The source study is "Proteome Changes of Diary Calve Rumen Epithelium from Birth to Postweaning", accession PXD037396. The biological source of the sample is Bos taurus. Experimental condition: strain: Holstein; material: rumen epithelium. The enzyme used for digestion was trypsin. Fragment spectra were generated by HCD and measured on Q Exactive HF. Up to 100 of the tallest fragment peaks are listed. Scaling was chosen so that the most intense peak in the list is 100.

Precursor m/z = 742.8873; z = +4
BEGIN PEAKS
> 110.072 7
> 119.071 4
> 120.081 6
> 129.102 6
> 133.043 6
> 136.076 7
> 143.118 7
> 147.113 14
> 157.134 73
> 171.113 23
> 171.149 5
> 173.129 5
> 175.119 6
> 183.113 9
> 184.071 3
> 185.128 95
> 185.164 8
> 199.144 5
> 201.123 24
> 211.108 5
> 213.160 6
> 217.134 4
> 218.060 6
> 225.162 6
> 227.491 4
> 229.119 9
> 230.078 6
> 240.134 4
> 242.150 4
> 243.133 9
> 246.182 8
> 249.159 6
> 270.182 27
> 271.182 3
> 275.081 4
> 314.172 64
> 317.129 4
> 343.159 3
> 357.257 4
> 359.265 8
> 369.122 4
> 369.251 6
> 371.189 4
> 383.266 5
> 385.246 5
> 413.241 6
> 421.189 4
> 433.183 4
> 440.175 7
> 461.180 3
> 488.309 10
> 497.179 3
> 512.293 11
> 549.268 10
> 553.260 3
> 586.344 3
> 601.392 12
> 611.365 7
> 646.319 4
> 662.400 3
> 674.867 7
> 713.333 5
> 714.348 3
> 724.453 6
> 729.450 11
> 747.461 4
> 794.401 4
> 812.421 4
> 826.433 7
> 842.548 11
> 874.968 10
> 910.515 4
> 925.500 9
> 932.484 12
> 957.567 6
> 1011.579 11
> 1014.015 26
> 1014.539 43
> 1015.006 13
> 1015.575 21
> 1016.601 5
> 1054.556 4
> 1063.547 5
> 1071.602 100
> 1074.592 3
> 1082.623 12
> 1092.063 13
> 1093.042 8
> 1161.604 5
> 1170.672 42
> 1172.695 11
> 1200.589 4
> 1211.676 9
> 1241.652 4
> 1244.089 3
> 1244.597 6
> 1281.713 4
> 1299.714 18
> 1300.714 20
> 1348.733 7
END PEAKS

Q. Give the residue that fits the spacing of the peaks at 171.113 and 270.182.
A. Peak-to-peak difference 99.069; matches valine (V), residue mass 99.068.

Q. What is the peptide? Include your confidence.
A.
* VAVVLSGC[+57.0215]GVYDGTELHEASSILVHLSR (confident)

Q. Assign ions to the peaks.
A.
270.18	b3
1014.02	y18++
171.11	b2
1092.06	y20++
1082.62	y10
932.48	y17++
512.29	y4
874.97	y16++
1211.68	y11
110.07	Imm-H
136.08	Imm-Y
1348.73	y12
143.12	a2
611.37	y5
674.87	y12++
1244.60	y23++ isotope
175.12	y1
724.45	y6
369.25	b4
133.04	Imm-C(cam)
383.27	int. AVVL
1063.55	y19++
1054.56	y19-H2O++
275.08	int. GC[+57.0215]G
242.15	y6+++
317.13	int. C[+57.0215]GV
1200.59	y22++
1244.09	y23++
Another precursor seems to contribute: ALEVGGDLQLELVK (2+, m/z 742.42): y1 147.11, b2 185.13, y2 246.18, b3 314.17, y3 359.27, b4 413.24, y4 488.31, y5 601.39, y6 729.45, y8 957.57, y10 1071.60, y11 1170.67, y12 1299.71